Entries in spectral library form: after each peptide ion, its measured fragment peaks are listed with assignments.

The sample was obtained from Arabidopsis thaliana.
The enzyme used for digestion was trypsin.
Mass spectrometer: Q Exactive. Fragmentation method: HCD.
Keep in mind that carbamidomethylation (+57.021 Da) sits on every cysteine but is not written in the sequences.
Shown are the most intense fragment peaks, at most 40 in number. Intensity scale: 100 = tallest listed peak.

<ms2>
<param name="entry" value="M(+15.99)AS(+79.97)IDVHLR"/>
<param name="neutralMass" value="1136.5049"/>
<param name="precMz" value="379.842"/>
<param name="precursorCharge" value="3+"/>
<masses>123.12 175.12 188.09 191.08 193.14 202.11 213.13 226.25 234.18 236.14 260.11 262.67 284.19 288.20 301.50 302.20 310.83 317.88 318.22 320.18 325.85 331.85 334.16 334.73 352.16 358.51 377.73 411.23 416.23 425.23 425.26 434.78 446.75 451.75 477.78 550.19 585.38 639.36 649.34 685.39</masses>
<heights>31 7 36 8 42 19 28 43 16 21 7 48 7 20 14 14 11 7 9 11 16 6 8 11 7 100 10 21 13 6 15 40 16 15 13 7 14 7 6 7</heights>
<ann>"" "y1" "" "a2" "" "" "y3++" "" "" "" "" "y4++" "" "y2" "" "" "" "" "" "y5++" "" "" "" "" "DVH internal" "parent-CH4SO+++" "" "y7-H3PO4++" "" "" "y3" "" "y8-H3PO4++" "" "" "b5-CH4SO" "" "y5" "" ""</ann>
</ms2>
Certainty: 99%